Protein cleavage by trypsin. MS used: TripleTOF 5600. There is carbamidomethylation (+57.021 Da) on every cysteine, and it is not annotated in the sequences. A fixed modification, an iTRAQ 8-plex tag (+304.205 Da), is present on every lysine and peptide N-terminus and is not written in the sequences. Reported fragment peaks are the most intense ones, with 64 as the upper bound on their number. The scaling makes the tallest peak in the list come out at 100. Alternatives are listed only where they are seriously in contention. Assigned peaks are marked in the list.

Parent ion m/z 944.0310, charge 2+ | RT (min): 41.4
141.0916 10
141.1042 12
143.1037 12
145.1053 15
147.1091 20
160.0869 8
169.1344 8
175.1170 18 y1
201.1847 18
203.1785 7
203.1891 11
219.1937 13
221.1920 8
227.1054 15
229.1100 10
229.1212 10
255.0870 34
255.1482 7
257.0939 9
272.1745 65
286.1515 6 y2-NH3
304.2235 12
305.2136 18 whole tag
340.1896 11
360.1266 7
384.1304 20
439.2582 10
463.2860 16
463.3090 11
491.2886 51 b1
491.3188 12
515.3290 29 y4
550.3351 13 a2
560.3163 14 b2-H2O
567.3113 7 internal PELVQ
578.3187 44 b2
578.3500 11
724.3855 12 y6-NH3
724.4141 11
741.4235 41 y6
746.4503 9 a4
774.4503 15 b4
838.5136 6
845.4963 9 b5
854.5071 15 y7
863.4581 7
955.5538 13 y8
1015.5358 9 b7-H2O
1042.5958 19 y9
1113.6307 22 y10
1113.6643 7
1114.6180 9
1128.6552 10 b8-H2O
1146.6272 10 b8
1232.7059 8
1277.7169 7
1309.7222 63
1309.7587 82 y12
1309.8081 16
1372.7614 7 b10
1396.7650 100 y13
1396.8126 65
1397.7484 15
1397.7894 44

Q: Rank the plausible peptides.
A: WSPVASTLPELVQR (99%)